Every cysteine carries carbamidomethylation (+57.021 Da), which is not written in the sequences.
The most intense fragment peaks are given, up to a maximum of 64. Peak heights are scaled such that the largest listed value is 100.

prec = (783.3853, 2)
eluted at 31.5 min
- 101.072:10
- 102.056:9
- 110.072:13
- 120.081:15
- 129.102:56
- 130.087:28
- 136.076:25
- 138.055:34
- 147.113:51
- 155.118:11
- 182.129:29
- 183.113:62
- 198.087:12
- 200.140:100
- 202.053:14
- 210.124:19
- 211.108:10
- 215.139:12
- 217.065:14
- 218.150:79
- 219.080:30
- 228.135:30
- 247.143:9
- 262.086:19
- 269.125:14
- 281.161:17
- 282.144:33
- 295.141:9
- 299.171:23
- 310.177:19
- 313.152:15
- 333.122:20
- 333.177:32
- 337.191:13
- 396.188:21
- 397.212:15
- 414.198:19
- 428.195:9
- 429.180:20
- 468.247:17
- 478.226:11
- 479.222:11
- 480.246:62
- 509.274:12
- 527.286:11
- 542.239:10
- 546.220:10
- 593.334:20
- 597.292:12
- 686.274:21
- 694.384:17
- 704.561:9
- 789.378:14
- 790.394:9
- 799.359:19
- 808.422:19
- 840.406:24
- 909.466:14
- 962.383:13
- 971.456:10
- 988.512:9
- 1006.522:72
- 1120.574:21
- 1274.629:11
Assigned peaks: y1+ +K = 147.113, y2+ +A = 218.150, y3+ +D = 333.177, y4+ +F = 480.246, y5+ +I = 593.334, y6+ +T = 694.384, y7+ +N = 808.422, y8+ +T = 909.466, y9+ +P = 1006.522, y10+ +N = 1120.574, b2+ +QV = 228.135, b3+ +A = 299.171, y1-H2O+ = 129.102, y1-NH3+ = 130.087, y9-H2O+ = 988.512, b2-H2O+ = 210.124, b2-NH3+ = 211.108, b3-H2O+ = 281.161, b3-NH3+ = 282.144, b4-H2O+ = 428.195, b4-NH3+ = 429.180, b5-H2O+ = 542.239, a1+ = 101.072, a2+ = 200.140, internal TI = 215.139, internal AM(+15.99) = 219.080, internal M(+15.99)N = 262.086, internal NPT-H2O = 295.141, internal NPT = 313.152, internal AM(+15.99)N = 333.122, internal PTNT = 414.198, internal PTNTI = 527.286, immonium F = 120.081
Sequence: QVAM(+15.99)NPTNTIFDAK
Probability correct: 99%
Also possible: nothing close
Formula: C67H108N18O23S
Intensity explained: 64%
Bonds covered: 12 of 13
Species: Homo sapiens
Observed mass: 1564.756 Da

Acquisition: Material from Homo sapiens was analysed. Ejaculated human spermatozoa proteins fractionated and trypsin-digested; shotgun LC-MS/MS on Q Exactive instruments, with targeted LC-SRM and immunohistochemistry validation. Recorded for this sample: material: ejaculated spermatozoa. MS2 fragmentation method: HCD.